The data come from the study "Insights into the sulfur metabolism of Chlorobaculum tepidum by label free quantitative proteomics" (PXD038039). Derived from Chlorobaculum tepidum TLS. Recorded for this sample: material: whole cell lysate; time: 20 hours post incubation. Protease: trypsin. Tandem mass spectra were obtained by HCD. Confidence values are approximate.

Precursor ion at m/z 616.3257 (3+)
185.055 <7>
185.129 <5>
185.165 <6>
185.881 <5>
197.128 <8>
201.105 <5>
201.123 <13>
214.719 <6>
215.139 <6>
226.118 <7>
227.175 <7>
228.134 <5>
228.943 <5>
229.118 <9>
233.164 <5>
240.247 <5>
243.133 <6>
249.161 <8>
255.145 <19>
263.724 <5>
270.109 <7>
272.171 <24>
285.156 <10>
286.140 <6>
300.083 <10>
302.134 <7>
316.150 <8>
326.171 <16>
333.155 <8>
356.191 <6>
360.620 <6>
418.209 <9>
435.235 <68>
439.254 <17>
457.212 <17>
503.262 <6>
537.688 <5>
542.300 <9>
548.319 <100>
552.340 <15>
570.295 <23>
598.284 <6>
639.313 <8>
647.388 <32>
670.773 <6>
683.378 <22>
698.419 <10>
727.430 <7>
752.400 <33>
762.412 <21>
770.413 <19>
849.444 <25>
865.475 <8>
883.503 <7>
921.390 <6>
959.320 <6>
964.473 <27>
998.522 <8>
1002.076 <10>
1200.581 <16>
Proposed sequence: MPVEILSIDSDVLYPR
How sure: 0.99
Other candidates: none found
Elemental formula: C83H135N19O26S
Monoisotopic mass: 1845.9546 Da
Mass error: +0.3 ppm
Share of listed intensity explained: 75%
Protein: Homoserine O-acetyltransferase (metXA, Q8KES7)
Protein positions: 292-307
Species: Chlorobaculum tepidum
Precursor neutral mass: 1845.955 Da
Residues whose order the peaks leave open: M1-E4, P15-R16
Peak identities:
197.128 → int PV
201.105 → a2
201.123 → int LS
215.139 → int EI-CO
227.175 → int IL
229.118 → int VE
243.133 → int EI
255.145 → y2-NH3
272.171 → y2
302.134 → int SDV
316.150 → int SID
326.171 → int PVE
418.209 → y3-NH3
435.235 → y3
439.254 → int PVEI
457.212 → b4
542.300 → a5
548.319 → y4
552.340 → int PVEIL
570.295 → b5
647.388 → y5
683.378 → b6
752.400 → b7-H2O
762.412 → y6
770.413 → b7
849.444 → y7
883.503 → b8
964.473 → y8
998.522 → b9
1200.581 → b11